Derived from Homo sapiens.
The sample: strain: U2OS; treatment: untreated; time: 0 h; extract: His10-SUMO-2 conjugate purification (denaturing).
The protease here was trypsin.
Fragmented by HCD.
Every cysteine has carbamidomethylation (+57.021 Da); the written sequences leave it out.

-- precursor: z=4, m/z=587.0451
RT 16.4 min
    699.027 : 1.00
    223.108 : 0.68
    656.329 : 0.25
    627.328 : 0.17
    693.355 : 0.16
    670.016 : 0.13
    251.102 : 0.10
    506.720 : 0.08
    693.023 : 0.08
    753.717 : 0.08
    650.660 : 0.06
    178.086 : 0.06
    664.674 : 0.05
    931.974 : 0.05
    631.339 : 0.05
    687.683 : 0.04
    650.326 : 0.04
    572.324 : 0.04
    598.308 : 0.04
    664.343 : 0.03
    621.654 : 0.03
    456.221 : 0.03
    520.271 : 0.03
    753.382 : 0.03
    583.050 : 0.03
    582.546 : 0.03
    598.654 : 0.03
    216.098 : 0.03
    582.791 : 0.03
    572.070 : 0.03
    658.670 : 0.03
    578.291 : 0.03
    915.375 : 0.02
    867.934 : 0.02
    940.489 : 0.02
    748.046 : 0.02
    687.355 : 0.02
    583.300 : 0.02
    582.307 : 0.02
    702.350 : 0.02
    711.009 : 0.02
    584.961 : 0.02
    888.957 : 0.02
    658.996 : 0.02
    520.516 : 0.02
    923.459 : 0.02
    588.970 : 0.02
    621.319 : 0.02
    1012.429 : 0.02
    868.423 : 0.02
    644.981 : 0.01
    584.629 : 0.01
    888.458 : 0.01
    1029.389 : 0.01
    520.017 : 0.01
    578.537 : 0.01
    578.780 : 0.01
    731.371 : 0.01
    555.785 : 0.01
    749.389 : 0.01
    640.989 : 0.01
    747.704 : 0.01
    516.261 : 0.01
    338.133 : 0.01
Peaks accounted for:
- 216.098: internal-SQ
- 223.108: a_2
- 251.102: b_2
- 338.133: b_3
- 582.546: precursor-H2O^4
- 582.791: precursor-NH3^4
- 583.300: b_14^3
- 627.328: y_15^3
- 670.016: y_16^3
- 699.027: y_17^3
- 753.382: y_18^3
- 753.717: y_18^3+i
- 888.458: y_14-NH3^2
- 888.957: y_14-NH3^2+i
- 931.974: y_15-NH3^2
- 940.489: y_15^2
Match: SYSQSSNLFRHQRRHNAEK - high, 90%
Share of listed intensity explained: 59%; Cleavages seen: 5 of 18; From protein: Zinc finger protein 24 (ZNF24, P17028); Residues: 343-361; Residues the ladder does not order: S5-R14, H15-K19